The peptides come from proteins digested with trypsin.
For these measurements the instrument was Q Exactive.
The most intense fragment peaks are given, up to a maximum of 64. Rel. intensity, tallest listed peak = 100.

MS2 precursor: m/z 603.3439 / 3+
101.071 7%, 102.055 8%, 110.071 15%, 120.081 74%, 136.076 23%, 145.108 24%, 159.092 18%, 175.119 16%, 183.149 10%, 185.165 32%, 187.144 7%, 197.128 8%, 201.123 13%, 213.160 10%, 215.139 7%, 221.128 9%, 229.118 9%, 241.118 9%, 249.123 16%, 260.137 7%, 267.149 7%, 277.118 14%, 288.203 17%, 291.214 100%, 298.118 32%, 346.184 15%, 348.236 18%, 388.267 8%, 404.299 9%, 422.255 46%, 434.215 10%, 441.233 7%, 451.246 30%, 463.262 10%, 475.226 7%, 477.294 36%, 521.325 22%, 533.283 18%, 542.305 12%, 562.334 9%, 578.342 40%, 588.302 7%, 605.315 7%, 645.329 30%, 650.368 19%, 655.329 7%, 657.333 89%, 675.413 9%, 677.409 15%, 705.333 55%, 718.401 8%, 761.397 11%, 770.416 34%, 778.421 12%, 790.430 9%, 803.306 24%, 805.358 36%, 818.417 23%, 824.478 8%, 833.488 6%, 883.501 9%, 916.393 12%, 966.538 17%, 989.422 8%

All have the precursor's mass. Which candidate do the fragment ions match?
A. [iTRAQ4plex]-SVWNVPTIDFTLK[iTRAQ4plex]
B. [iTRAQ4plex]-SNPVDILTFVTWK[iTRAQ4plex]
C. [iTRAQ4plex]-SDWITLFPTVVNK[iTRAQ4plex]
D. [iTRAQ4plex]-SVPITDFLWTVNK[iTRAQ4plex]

Best fit: B
Matched b and y ions: 2 for A, 11 for B, 1 for C and 1 for D.

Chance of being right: 99%
Assignments: 120.081 (immonium F), 145.108 (tag ion), 159.092 (immonium W), 291.214 (y1), 346.184 (b2), 463.262 (y6++), 477.294 (y2), 542.305 (b4), 578.342 (y3), 657.333 (b5), 677.409 (y4), 770.416 (b6), 824.478 (y5), 883.501 (b7), 966.538 (b8-H2O)